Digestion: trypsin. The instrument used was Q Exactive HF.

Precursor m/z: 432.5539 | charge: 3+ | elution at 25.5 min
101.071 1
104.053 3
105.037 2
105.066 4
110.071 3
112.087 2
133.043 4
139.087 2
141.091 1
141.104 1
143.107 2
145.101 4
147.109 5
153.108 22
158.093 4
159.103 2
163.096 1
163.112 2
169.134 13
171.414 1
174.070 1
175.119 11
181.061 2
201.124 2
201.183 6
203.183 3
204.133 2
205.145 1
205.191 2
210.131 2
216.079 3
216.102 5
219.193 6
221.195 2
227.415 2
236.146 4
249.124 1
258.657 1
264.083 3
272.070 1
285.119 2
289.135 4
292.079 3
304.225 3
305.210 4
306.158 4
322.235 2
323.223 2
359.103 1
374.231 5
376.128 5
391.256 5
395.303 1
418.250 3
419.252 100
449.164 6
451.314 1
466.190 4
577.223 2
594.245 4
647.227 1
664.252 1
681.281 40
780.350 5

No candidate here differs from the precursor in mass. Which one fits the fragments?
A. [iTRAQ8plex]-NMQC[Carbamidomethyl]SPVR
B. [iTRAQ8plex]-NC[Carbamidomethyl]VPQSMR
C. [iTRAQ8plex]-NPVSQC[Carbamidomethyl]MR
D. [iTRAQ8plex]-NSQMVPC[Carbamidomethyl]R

C, that is, [iTRAQ8plex]-NPVSQC[Carbamidomethyl]MR. b and y ions that find a matching peak: 2 for A, 3 for B, 7 for C and 2 for D.

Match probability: 99%
Fragment assignments:
175.119: y1
306.158: y2
466.190: y3
594.245: y4
681.281: y5
780.350: y6
419.252: b1
158.093: y1-NH3
289.135: y2-NH3
449.164: y3-NH3
577.223: y4-NH3
664.252: y5-NH3
391.256: a1
264.083: internal C[Carbamidomethyl]M-CO
292.079: internal C[Carbamidomethyl]M
376.128: internal SQC[Carbamidomethyl]
101.071: Imm-Q
104.053: Imm-M
112.087: Imm-R-NH3
133.043: Imm-C(cam)
305.210: cleaved tag